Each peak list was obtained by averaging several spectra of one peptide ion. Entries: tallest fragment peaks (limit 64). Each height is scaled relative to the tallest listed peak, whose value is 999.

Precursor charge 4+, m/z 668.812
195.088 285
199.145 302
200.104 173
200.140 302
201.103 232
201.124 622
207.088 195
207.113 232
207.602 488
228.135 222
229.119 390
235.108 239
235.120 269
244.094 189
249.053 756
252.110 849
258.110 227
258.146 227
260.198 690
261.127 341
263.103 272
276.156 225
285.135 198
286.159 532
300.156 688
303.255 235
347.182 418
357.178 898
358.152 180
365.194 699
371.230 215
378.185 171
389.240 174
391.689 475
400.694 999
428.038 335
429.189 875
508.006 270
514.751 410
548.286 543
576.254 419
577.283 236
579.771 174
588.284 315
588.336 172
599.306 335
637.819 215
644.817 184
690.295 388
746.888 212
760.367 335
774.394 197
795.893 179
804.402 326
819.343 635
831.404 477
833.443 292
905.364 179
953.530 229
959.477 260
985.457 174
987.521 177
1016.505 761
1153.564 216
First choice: HNLPHNSLN[Deamidated]FVFHGGS[Phospho]GSTAQEIK
Certainty: medium, 70%
Also possible: HNLPHNSLN[Deamidated]FVFHGGSGS[Phospho]TAQEIK (very low, 15%); HNLPHNSLN[Deamidated]FVFHGGSGST[Phospho]AQEIK (very low, 10%)
Too few site-determining ions to place the modification firmly.
Protein match: Fructose-bisphosphate aldolase class 2 (fbaA, P0AB71) | Species: Escherichia coli
Fragment annotation for the leading candidate: 260.20 (y2), 389.24 (y3), 588.34 (y5), 833.44 (y8), 252.11 (b2), 365.19 (b3), 599.31 (b5), 300.16 (b5^2+), 357.18 (b6^2+), 400.69 (b7^2+), 514.75 (b9^2+), 588.28 (b10^2+), 637.82 (b11^2+), 371.23 (y3-H2O), 286.16 (y5-NH3^2+), 959.48 (y10-H3PO4), 1016.51 (y11-H3PO4), 1153.56 (y12-H3PO4), 577.28 (y12-H3PO4^2+), 831.40 (y16-H3PO4^2+), 347.18 (b3-H2O), 391.69 (b7-H2O^2+), 579.77 (b10-NH3^2+), 195.09 (internal HG), 200.10 (internal AQ), 200.14 (internal NL-CO), 201.12 (internal SL), 228.14 (internal NL), 229.12 (internal LN[Deamidated]), 235.11 (internal N[Deamidated]F-CO), 235.12 (internal PH), 258.11 (internal QE), 263.10 (internal N[Deamidated]F), 285.14 (internal FH)

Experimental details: The sample is from Escherichia coli. Fragmentation: HCD.